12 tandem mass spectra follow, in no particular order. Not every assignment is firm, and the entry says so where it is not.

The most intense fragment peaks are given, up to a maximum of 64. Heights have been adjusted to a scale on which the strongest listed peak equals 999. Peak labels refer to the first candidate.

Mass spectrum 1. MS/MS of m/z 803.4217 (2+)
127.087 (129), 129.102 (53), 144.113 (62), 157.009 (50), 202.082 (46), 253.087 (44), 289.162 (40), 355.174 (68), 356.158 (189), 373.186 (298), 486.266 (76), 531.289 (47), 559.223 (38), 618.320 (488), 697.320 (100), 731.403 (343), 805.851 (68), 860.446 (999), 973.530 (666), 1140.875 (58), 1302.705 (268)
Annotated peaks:
973.53 → y8
618.32 → y5
1302.71 → b11
Matches: {"EVQYLQARKGEER": "45%"}

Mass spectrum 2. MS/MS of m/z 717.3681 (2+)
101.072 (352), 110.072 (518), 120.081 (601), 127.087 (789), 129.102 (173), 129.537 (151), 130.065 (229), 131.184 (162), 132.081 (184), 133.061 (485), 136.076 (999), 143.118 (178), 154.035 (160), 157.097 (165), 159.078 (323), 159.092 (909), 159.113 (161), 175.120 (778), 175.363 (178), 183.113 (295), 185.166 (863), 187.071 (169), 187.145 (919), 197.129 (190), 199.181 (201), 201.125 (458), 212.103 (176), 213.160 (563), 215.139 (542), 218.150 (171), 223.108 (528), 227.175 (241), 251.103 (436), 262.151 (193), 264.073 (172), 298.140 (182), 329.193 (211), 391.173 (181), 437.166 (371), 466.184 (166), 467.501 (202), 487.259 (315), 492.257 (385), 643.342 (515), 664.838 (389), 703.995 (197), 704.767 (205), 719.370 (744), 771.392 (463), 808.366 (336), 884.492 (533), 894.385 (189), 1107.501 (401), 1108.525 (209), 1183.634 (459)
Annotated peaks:
136.08 → immonium Y
175.12 → y1
884.49 → y7
223.11 → a2
643.34 → y5
771.39 → y6
1183.63 → y10
251.10 → b2
664.84 → y11-H2O^2
437.17 → b4
101.07 → immonium Q
Matches: {"SYADLIQPELER": "90%"}

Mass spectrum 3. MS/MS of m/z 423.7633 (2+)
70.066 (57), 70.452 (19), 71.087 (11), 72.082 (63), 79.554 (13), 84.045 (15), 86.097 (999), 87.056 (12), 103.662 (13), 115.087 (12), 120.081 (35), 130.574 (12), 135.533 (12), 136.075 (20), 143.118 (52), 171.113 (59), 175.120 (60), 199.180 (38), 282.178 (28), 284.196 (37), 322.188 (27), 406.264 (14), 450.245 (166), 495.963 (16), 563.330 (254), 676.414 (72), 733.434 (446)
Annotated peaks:
86.10 → immonium L/I
733.43 → y6
563.33 → y4
450.25 → y3
676.41 → y5
175.12 → y1
171.11 → b2
143.12 → a2
284.20 → b3
120.08 → immonium F
322.19 → y2
84.05 → immonium Q-NH3
Matches: {"LGLIQFR": "95%"}

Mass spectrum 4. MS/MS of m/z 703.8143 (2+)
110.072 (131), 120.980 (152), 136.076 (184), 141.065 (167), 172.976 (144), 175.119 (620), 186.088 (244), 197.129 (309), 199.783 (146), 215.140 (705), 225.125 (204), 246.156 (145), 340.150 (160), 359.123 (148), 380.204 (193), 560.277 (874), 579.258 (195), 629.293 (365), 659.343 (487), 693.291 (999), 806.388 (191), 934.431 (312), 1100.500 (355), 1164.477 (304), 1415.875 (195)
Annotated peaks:
693.29 → y5
215.14 → a2
175.12 → y1
629.29 → y5-CH4SO
934.43 → y7
1164.48 → y9
225.13 → b2-H2O
579.26 → y4
806.39 → y6
340.15 → b3-H2O
Matches: {"EIDDQINQM(+15.99)ER": "95%"}

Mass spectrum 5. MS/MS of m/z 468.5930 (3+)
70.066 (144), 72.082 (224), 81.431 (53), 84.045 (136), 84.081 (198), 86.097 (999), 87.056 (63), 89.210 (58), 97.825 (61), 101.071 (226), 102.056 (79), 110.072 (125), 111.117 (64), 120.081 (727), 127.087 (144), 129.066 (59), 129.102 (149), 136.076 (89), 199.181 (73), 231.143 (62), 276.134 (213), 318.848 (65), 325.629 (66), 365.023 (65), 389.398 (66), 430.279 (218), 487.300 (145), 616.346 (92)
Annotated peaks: none made
Matches: none found

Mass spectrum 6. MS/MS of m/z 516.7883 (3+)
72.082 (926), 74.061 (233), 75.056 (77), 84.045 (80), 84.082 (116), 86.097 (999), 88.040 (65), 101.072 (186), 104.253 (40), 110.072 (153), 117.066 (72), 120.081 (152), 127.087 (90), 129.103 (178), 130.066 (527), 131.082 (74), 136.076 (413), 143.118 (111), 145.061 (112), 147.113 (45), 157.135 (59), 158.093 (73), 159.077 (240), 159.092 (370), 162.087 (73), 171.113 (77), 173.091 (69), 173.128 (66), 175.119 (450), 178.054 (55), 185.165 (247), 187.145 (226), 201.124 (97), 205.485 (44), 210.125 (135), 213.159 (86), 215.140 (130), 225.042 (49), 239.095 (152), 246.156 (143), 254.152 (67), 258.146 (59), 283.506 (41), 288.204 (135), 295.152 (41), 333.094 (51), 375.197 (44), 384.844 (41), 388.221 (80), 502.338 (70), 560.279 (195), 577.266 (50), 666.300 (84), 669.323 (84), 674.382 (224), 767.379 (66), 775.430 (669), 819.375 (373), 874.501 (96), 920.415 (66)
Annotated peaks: none made
Matches: unknown

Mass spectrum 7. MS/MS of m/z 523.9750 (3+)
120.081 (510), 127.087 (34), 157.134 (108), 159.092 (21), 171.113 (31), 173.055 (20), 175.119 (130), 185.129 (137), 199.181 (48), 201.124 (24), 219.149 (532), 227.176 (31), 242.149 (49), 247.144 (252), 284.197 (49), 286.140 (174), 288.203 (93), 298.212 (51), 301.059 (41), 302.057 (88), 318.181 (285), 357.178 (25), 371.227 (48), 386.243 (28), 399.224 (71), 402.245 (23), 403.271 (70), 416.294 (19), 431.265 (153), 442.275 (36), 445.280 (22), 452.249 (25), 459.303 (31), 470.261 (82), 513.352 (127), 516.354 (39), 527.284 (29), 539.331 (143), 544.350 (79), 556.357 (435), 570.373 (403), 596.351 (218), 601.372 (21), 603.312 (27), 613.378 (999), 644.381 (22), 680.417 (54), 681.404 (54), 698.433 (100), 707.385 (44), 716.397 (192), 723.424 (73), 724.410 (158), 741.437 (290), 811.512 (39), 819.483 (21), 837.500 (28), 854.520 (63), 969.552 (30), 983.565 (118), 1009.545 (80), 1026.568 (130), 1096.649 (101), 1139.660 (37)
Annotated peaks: none made
Matches: unassigned

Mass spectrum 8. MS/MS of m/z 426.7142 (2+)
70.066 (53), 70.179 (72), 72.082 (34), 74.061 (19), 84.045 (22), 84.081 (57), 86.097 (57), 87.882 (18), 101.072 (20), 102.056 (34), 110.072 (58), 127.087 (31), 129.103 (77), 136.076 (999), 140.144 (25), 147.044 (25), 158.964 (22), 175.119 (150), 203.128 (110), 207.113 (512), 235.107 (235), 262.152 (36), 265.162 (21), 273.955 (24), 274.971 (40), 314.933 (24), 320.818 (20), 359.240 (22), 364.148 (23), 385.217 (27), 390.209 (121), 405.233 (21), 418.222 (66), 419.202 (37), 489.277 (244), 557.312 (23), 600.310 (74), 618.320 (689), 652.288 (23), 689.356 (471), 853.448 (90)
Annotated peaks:
136.08 → immonium Y
618.32 → y5
207.11 → a2
689.36 → y6
489.28 → y4
235.11 → b2
175.12 → y1
390.21 → y3
600.31 → y5-H2O
262.15 → y2
102.06 → immonium E
72.08 → immonium V
364.15 → b3
84.05 → immonium E-H2O
101.07 → immonium Q
Matches: {"YAEVQSR": "95%"}

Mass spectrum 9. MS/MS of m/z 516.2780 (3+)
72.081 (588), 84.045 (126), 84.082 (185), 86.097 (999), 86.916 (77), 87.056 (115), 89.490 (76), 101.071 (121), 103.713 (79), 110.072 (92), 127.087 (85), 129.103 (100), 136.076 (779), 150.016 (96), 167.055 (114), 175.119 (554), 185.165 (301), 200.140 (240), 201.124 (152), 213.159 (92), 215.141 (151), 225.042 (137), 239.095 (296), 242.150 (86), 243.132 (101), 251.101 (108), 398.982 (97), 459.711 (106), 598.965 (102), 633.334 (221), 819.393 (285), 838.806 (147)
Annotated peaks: none made
Matches: not identified

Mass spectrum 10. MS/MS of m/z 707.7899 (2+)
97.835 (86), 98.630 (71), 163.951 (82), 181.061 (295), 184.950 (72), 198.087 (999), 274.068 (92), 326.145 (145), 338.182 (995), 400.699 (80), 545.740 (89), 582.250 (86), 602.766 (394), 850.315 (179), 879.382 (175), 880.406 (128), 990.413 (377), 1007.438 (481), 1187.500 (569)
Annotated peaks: none made
Matches: no confident match

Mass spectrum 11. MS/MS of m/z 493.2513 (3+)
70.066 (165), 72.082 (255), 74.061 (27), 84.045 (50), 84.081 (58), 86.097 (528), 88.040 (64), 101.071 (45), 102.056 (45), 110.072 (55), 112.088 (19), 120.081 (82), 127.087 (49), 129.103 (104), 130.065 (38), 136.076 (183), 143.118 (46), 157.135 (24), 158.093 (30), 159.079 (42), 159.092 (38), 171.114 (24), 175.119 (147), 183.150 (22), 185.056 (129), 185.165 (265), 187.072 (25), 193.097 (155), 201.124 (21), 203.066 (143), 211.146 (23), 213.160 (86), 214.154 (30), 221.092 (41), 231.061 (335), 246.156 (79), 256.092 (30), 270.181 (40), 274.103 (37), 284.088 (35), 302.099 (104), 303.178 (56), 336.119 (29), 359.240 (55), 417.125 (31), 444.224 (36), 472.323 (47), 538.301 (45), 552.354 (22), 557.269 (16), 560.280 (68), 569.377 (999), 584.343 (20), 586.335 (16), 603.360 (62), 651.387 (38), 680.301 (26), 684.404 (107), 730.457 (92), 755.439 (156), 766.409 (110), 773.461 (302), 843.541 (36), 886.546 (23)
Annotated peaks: none made
Matches: no confident match

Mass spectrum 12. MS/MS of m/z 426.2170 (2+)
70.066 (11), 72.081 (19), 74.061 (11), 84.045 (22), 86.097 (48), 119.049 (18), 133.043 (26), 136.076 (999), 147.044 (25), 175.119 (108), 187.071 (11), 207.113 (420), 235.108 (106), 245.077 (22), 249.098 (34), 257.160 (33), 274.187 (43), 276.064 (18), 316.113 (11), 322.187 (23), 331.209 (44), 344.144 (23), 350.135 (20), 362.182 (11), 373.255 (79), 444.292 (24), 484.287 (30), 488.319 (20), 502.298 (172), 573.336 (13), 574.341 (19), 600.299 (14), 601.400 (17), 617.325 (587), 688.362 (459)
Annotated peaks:
136.08 → immonium Y
617.33 → y5
688.36 → y6
207.11 → a2
502.30 → y4
175.12 → y1
235.11 → b2
373.26 → y3
274.19 → y2
257.16 → y2-NH3
484.29 → y4-H2O
344.14 → DEV internal
245.08 → DE internal
84.05 → immonium E-H2O
350.14 → b3
72.08 → immonium V
600.30 → y5-NH3
187.07 → AD internal
316.11 → ADE internal
Matches: {"YADEVVR": "95%"}

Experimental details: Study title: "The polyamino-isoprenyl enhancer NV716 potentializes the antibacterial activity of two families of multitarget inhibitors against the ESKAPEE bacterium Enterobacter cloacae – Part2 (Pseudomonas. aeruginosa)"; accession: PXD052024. Taxonomy: Pseudomonas aeruginosa BWHPSA046. Proteins were digested with trypsin. Spectra were acquired on Q Exactive Plus. Multiply charged fragments may be listed at their singly charged m/z, since the data were charge-deconvoluted.